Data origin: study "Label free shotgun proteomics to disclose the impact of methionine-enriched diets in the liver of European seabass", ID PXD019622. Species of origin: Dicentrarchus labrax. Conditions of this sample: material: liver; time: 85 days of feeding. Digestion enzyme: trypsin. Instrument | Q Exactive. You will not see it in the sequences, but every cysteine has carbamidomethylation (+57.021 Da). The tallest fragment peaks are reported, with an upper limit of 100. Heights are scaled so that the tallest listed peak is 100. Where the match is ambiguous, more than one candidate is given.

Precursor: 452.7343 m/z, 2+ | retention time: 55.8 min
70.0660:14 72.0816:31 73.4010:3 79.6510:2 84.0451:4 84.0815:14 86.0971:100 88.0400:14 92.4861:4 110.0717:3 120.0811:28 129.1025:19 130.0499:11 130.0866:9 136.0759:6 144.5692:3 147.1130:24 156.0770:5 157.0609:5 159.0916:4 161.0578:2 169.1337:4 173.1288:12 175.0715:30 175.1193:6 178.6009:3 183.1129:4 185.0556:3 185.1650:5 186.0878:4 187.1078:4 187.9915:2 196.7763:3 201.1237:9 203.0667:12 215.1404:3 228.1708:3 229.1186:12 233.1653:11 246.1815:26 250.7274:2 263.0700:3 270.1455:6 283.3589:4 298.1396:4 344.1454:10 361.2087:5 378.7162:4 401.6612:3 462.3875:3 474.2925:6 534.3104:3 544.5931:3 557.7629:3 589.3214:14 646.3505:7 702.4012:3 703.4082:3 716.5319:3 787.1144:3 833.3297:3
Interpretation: DSLDIDVK 99%
PTMs: none
Molecular formula: C38H65N9O16
Theoretical neutral mass: 903.4549 Da
Error: -1.0 ppm
Measured neutral mass: 903.454 Da
Residues the ladder does not order: D1-S2
What each peak is:
ion	m/z
y1	147.1130
y2	246.1815
y3	361.2087
y4	474.2925
y5	589.3214
y6	702.4012
b2	203.0667
y1-H2O	129.1025
y1-NH3	130.0866
y2-H2O	228.1708
b2-H2O	185.0556
b3-H2O	298.1396
a1	88.0400
a2	175.0715
int. SL-CO	173.1288
int. SL-H2O	183.1129
int. SL	201.1237
int. LD	229.1186
int. DID	344.1454
imm V	72.0816
imm K-NH3	84.0815
imm L/I	86.0971